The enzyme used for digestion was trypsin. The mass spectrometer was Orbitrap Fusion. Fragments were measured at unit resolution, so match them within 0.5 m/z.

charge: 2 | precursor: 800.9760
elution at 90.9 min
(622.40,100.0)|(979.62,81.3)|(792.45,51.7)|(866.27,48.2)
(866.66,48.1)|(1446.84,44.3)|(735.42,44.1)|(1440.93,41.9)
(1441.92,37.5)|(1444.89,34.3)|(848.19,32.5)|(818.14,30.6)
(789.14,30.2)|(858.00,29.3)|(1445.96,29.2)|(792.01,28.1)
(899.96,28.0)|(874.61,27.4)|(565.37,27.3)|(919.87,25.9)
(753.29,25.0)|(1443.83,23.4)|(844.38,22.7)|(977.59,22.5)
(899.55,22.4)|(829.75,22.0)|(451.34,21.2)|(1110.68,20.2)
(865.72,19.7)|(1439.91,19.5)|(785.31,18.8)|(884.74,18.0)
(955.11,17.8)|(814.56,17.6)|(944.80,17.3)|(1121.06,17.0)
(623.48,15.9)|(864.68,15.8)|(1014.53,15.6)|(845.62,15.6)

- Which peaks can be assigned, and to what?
  451.34 y1
565.37 y2
735.42 y4
979.62 y6
1110.68 y7
753.29 b4
622.40 y3 or b3
792.45 prec-H2O++

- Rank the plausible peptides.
  [+304.2071]-SVMMLLGNK[+304.2071] [99%]